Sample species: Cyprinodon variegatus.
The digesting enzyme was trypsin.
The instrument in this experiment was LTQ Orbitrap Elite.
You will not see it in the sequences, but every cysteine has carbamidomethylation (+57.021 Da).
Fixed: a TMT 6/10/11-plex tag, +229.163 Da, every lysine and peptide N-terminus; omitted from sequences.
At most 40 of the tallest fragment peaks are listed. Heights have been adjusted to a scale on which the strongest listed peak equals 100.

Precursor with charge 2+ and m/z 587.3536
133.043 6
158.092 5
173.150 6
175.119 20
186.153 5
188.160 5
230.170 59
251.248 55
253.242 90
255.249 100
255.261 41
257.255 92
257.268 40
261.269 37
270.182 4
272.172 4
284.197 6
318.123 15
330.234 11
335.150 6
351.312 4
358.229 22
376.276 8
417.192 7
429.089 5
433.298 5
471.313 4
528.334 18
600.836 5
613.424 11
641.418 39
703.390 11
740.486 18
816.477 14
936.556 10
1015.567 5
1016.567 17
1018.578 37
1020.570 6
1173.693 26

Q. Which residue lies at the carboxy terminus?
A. The residue is arginine (R).

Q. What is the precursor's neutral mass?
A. 1172.693 Da, obtained as 2 × (m/z − 1.00728).

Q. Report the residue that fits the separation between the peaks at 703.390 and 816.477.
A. gap=113.087; residue=leucine or isoleucine (L/I); residue mass=113.084

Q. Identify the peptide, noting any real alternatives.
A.
1. QLGLVVCR (confidence 0.99)

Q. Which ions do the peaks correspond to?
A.
133.043: C(cam) immonium
158.092: y1-NH3
175.119: y1
230.170: whole tag
270.182: int(GLV)
284.197: int(LGL)
318.123: y2-NH3
330.234: a1
335.150: y2
358.229: b1
417.192: y3-NH3
471.313: b2
528.334: b3
613.424: a4
641.418: b4
703.390: y6
740.486: b5
816.477: y7
1173.693: prec

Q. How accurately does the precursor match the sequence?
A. With a calculated m/z of 587.3524, the error comes to +2.0 ppm.

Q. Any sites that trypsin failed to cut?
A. The peptide contains none.